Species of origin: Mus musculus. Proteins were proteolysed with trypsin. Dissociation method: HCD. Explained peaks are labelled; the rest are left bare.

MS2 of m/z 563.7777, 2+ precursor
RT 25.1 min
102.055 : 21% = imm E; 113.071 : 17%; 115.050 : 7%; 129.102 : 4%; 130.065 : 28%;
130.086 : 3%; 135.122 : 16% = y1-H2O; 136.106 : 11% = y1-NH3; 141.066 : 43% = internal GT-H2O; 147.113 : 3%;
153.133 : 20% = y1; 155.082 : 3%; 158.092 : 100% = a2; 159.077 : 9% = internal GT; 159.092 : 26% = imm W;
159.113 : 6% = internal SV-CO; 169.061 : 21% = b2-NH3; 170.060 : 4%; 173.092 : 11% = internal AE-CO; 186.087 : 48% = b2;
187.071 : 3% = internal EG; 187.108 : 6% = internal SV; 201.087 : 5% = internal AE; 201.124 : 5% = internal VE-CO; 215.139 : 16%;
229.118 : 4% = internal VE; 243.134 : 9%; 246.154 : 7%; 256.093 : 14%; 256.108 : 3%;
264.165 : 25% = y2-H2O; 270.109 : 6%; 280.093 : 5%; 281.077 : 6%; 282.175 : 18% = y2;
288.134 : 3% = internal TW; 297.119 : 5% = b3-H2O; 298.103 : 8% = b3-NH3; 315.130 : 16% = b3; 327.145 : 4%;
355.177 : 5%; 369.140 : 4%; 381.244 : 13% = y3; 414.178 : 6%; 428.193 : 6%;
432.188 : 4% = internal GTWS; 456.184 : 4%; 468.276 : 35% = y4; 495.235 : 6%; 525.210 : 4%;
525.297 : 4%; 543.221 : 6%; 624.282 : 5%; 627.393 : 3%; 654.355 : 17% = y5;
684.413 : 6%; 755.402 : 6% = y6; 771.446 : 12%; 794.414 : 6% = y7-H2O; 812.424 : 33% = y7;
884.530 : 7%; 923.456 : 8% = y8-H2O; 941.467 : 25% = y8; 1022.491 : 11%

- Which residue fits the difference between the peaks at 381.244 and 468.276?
  The difference is 87.032, which corresponds to serine (S), residue mass 87.032.

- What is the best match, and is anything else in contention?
  NAEGTWSVEK(+6.02)
Posterior probability: 99%
Other contenders: none close

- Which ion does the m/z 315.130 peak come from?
  The annotation at m/z 315.130 is b3, which stands for the first 3 residues (NAE), charge 1+.